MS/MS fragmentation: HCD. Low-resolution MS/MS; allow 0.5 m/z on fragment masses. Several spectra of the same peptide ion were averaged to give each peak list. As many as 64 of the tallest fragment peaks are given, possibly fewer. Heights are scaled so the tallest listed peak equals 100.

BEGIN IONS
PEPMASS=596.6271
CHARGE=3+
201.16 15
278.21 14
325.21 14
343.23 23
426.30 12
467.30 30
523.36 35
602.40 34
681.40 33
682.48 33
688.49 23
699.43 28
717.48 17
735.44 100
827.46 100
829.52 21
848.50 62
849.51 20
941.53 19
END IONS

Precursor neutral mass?
1786.859 Da, calculated as (m/z − 1.00728) × 3.

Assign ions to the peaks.
y2 +MK at 278.21; y5 +SGT at 523.36; y7 +DP at 735.44; y8 +L at 848.50; b2 +LS at 201.16; b4 +HE at 467.30; b6 +MT at 699.43; b7 +Q at 827.46; y6-18 at 602.40; b6-18 at 681.40; y8 isotope at 849.51

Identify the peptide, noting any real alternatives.
LSHEMTQLLDPSGTMK
Estimated confidence: 0.99

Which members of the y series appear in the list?
y2, y5, y7 and y8.

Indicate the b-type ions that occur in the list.
b2, b4, b6 and b7.